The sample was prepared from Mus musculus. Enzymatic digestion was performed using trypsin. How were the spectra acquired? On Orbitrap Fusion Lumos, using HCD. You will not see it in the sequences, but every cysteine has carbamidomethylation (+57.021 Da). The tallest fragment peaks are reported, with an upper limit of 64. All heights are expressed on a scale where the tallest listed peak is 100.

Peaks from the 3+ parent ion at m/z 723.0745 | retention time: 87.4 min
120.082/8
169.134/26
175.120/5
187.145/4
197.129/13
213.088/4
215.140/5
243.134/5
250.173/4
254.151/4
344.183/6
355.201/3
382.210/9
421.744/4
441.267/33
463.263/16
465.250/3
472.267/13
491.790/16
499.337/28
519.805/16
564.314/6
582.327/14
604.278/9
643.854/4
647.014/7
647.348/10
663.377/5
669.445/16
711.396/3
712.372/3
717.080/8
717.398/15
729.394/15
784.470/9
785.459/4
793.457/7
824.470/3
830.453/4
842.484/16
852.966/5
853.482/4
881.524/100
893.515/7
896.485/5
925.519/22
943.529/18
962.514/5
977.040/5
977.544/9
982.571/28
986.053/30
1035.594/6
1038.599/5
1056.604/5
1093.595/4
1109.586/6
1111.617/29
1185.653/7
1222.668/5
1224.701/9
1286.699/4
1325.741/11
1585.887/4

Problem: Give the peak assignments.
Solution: 120.082 -> immonium F, 169.134 -> a2, 175.120 -> y1, 187.145 -> int(IT-CO), 197.129 -> b2, 213.088 -> int(PD), 215.140 -> int(IT), 243.134 -> int(IE), 250.173 -> y4^2+, 254.151 -> b3, 344.183 -> int(TIE), 382.210 -> b4, 441.267 -> y8^2+, 465.250 -> b5-H2O, 491.790 -> y9^2+, 499.337 -> y4, 564.314 -> b6-H2O, 582.327 -> b6, 663.377 -> y12^2+, 669.445 -> y6, 712.372 -> b7-NH3, 717.080 -> p-H2O^3+, 717.398 -> p-NH3^3+, 729.394 -> b7, 784.470 -> y7, 793.457 -> y14^2+, 824.470 -> b8-H2O, 842.484 -> b8, 881.524 -> y8, 893.515 -> y16^2+, 925.519 -> b9-H2O, 943.529 -> b9, 977.040 -> y18-H2O^2+, 977.544 -> y18-NH3^2+, 982.571 -> y9, 986.053 -> y18^2+, 1035.594 -> y19^2+, 1038.599 -> b10-H2O, 1056.604 -> b10, 1093.595 -> y10-H2O, 1111.617 -> y10, 1185.653 -> b11, 1224.701 -> y11, 1286.699 -> b12, 1325.741 -> y12, 1585.887 -> y14

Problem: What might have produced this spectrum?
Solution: PVGQTVFITIETPDGIPVKR
Conf.: 99%

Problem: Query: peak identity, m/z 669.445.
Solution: m/z 669.445 = y6; the last 6 residues (GIPVKR), charge 1+.